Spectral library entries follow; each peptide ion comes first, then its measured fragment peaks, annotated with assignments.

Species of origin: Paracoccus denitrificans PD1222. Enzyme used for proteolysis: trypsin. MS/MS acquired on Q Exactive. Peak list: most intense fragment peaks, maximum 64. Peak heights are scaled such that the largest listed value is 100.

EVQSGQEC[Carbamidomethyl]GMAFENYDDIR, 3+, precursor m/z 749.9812
166.054 / 9
175.119 / 70 "y_1"
183.113 / 18
187.071 / 7
191.118 / 10
197.129 / 11
201.087 / 11
201.124 / 36 "a_2"
204.134 / 8
211.108 / 10 "b_2-H2O"
214.155 / 51
229.119 / 8 "b_2"
232.140 / 29
242.150 / 28
244.093 / 10 "int EN"
246.156 / 20
275.172 / 31
277.118 / 23 "int FE"
288.203 / 100 "y_2"
313.187 / 9
316.162 / 25
339.167 / 24 "b_3-H2O"
357.178 / 11 "b_3"
359.241 / 10
374.242 / 17
403.231 / 10 "y_3"
409.221 / 9
442.237 / 9
442.690 / 12
487.301 / 8
518.256 / 24 "y_4"
574.335 / 40
600.226 / 8
601.366 / 9
610.281 / 24
635.267 / 9
645.372 / 53
681.315 / 26 "y_5"
682.777 / 8
695.291 / 8
697.285 / 11
703.794 / 8
704.292 / 8
716.394 / 11
732.387 / 32
740.893 / 29
773.429 / 53
795.367 / 57 "y_6"
872.487 / 39
901.489 / 34
906.397 / 9 "y_7-H2O"
924.407 / 53 "y_7"
943.523 / 12
958.358 / 9 "b_9-NH3"
975.388 / 24 "b_9"
1045.558 / 9
1057.573 / 22
1071.476 / 67 "y_8"
1142.514 / 48 "y_9"
1186.609 / 7
1187.586 / 8
1234.486 / 21
1257.650 / 22
1312.638 / 8
Confidence: confident

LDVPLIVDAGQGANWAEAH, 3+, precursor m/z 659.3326
136.076 / 15
141.066 / 6
156.077 / 77 "y_1"
157.134 / 28
159.077 / 20 "int DA-CO"
159.092 / 34 "W immonium"
172.116 / 9
175.119 / 19
183.113 / 15
183.149 / 56 "int PL-CO"
185.129 / 34
185.165 / 29 "int IV-CO"
186.088 / 26 "int GQ"
187.072 / 24 "int DA"
197.129 / 7 "int VP"
199.181 / 13 "int LI-CO"
201.087 / 14 "int AE"
201.123 / 31 "a_2"
209.104 / 7 "y_2-H2O"
211.144 / 97 "int PL"
213.161 / 22 "int IV"
215.103 / 29 "int DV"
217.137 / 36
227.115 / 60 "y_2"
227.175 / 7 "int LI"
229.119 / 100 "b_2"
243.110 / 7 "int GQG"
256.165 / 34
261.120 / 6
313.187 / 7
324.228 / 63 "int PLI"
327.204 / 8
328.185 / 37 "b_3"
334.141 / 17
338.146 / 8 "y_3-H2O"
356.156 / 36 "y_3"
376.186 / 7
423.298 / 22 "int VPLI"
425.240 / 22 "b_4"
427.194 / 61 "y_4"
441.270 / 7 "int LIVD"
447.224 / 25
492.321 / 8
510.329 / 8 "a_5"
512.217 / 14 "y_10-NH3²⁺"
538.323 / 50 "b_5"
546.294 / 7
552.341 / 17
613.275 / 27 "y_5"
614.270 / 6
623.416 / 6 "a_6"
651.406 / 31 "b_6"
710.294 / 7 "y_6-NH3"
727.319 / 39 "y_6"
798.360 / 17 "y_7"
834.488 / 7
855.378 / 64 "y_8"
891.505 / 46
966.400 / 8 "y_9-NH3"
990.571 / 17
1040.457 / 21 "y_10"
1132.656 / 7
1226.520 / 14 "y_12"
1325.600 / 6 "y_13"
Confidence: confident

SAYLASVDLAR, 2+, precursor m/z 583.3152
84.045 / 2
84.081 / 2
86.097 / 38 "L/I immonium"
87.056 / 1
101.072 / 2
102.056 / 2
104.054 / 6
110.072 / 6
120.081 / 5
129.103 / 4
130.066 / 4
131.082 / 9 "a_2"
132.081 / 1
136.076 / 100 "Y immonium"
143.117 / 2
147.113 / 2
157.134 / 1 "int LA-CO"
159.077 / 12 "b_2"
159.092 / 14
170.060 / 5
175.119 / 14 "y_1"
185.129 / 4 "int LA"
185.165 / 4
197.129 / 2
201.086 / 1
201.123 / 2
207.113 / 1
211.144 / 1
215.140 / 8
243.135 / 4
246.156 / 1 "y_2"
247.076 / 2
249.160 / 16 "int YL-CO"
260.197 / 2
277.119 / 7
277.155 / 9 "int YL"
285.088 / 4
296.106 / 2
298.213 / 1
322.140 / 26 "b_3"
324.101 / 4
359.240 / 12 "y_3"
373.174 / 1 "int ASVD"
417.215 / 1 "b_4-H2O"
435.221 / 2 "b_4"
435.275 / 1
452.287 / 2
474.268 / 5 "y_4"
573.335 / 6 "y_5"
620.353 / 2
623.352 / 4
660.369 / 29 "y_6"
676.339 / 2
691.385 / 1
731.406 / 49 "y_7"
748.408 / 4
793.455 / 2
844.488 / 21 "y_8"
863.429 / 4
864.419 / 1
922.495 / 4
978.466 / 4
1007.545 / 4 "y_9"
1051.538 / 1
Confidence: confident

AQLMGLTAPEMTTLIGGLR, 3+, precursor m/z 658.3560
136.076 / 5
145.099 / 4
159.092 / 16
166.050 / 5
173.128 / 5
175.119 / 27 "y_1"
183.076 / 30 "b_2-NH3"
186.546 / 4
187.145 / 13 "int LT-CO"
197.129 / 4 "int LT-H2O"
199.108 / 14 "int PE-CO"
199.180 / 16 "int LI-CO"
200.103 / 100 "b_2"
201.123 / 13
215.139 / 8 "int LT"
217.137 / 5
227.103 / 47 "int PE"
227.175 / 29 "int LI"
227.747 / 6
227.767 / 7
228.136 / 4 "int IGG"
244.165 / 7
254.150 / 17 "int GLT-H2O"
257.126 / 4
272.160 / 8 "int GLT"
302.154 / 5 "int LMG"
313.152 / 5
313.187 / 54 "b_3"
325.187 / 5
343.201 / 5
345.224 / 14 "y_3"
358.144 / 8 "int PEM"
364.684 / 6
370.210 / 4
385.224 / 4
402.246 / 94 "y_4"
441.179 / 8
456.226 / 5
459.190 / 4 "int PEMT"
515.260 / 7
515.330 / 82 "y_5"
589.296 / 5
594.326 / 7 "y_11²⁺"
628.412 / 51 "y_6"
655.324 / 7
660.355 / 4
702.376 / 5
729.461 / 35 "y_7"
768.404 / 14 "b_8-H2O"
786.412 / 7 "b_8"
830.512 / 42 "y_8"
886.509 / 5
891.514 / 6
961.551 / 33 "y_9"
976.526 / 7
1089.611 / 5
1090.592 / 13 "y_10"
1169.629 / 8 "y_11-H2O"
1187.639 / 33 "y_11"
1188.659 / 23
Confidence: confident